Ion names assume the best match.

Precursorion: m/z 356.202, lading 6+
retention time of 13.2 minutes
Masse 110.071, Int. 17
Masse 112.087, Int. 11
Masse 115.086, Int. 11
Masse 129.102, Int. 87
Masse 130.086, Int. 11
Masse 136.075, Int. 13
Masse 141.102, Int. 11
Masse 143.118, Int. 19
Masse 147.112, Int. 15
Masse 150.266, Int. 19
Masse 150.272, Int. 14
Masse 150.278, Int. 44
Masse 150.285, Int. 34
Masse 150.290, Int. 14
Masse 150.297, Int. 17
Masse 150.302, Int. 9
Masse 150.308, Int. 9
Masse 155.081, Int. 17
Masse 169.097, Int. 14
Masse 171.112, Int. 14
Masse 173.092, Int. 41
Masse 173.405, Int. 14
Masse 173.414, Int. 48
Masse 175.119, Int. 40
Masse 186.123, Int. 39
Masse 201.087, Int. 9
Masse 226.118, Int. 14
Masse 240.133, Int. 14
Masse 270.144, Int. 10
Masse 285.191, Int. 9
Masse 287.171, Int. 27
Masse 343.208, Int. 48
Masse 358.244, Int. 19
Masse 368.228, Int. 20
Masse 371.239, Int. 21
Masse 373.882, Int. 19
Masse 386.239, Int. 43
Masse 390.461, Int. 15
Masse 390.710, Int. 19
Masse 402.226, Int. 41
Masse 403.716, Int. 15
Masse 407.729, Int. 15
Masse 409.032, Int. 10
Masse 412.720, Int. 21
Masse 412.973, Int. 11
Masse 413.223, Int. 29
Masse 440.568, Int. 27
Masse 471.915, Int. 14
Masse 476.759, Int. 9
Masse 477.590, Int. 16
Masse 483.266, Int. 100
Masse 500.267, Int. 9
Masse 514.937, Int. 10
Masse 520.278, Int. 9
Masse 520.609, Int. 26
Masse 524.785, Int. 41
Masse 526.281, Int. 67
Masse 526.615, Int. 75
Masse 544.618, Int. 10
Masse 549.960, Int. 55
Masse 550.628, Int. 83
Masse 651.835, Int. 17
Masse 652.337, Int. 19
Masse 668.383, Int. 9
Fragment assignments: 175.119 is y1 +R, 371.239 is y3 +PV, 343.208 is y6^2+ +GTR, 407.729 is y7^2+ +E, 524.785 is y9^2+ +PH, 402.226 is y10^3+ +R, 440.568 is y11^3+ +D, 526.281 is y13^3+ +EK, 549.960 is y14^3+ +A, 186.123 is b2 +KG, 287.171 is b3 +T, 386.239 is b4 +V, 668.383 is y6-NH3, 651.835 is y11-NH3^2+, 169.097 is b2-NH3, 270.144 is b3-NH3, 368.228 is b4-H2O, 358.244 is a4, 143.118 is int VA-CO, 171.112 is int VA, 173.092 is int AE-CO, 201.087 is int AE, 110.071 is immonium H, 112.087 is immonium R-NH3, 526.615 is y13^3+ M+1, 652.337 is y11-NH3^2+ M+1
Assignment: KGTVVAEKDRPHEGTRPVR
Reliability: very strong, 99%
Competing matches: nothing close
Calculated monoisotopic mass: 2131.1610 Da

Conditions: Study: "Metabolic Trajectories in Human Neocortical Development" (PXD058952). The origin of the sample is Homo sapiens. Peptides were generated by digestion with trypsin. Instrument = Orbitrap Fusion; fragmentation = HCD.